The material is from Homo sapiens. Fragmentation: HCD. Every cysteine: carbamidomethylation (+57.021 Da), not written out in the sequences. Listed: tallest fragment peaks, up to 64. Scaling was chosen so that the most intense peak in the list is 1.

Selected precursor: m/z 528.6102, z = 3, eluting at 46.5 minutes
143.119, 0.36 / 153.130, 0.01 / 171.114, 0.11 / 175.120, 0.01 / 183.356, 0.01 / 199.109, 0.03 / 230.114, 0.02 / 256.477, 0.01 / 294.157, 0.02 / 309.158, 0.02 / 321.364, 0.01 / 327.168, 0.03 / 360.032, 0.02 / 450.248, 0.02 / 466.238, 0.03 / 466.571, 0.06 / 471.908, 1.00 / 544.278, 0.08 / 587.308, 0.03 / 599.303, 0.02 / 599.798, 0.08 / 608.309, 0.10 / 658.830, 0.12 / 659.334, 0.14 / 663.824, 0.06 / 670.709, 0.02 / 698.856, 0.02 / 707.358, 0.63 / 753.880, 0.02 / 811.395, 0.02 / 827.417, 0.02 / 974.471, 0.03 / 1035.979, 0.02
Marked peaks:
175.120	y1 +R
450.248	y3 +FQ
587.308	y4 +H
294.157	y4 2+
811.395	y6 +SH
974.471	y7 +Y
544.278	y8 2+ +L
608.309	y9 2+ +Q
658.830	y10 2+ +T
707.358	y11 2+ +P
471.908	y11 3+
171.114	b2 +GI
599.303	y9-H2O 2+
599.798	y9-NH3 2+
143.119	a2
199.109	PT internal
230.114	TQ internal
309.158	PTQ-H2O internal
327.168	PTQ internal
659.334	y10 2+ M+1
Best match: GIPTQLYSHHFQR
Assignment confidence: 99%
Mods: none
Molecular formula: C72H106N22O19
Monoisotopic mass: 1582.8005 Da
Share of listed intensity explained: 90%
Bond coverage: 9 of 12
Protein match: Pre-mRNA-processing factor 39 (PRPF39, Q86UA1)
Species: Homo sapiens
Observed mass: 1582.809 Da
Stretches of unproven order: G1-I2, S8-H9, F11-Q12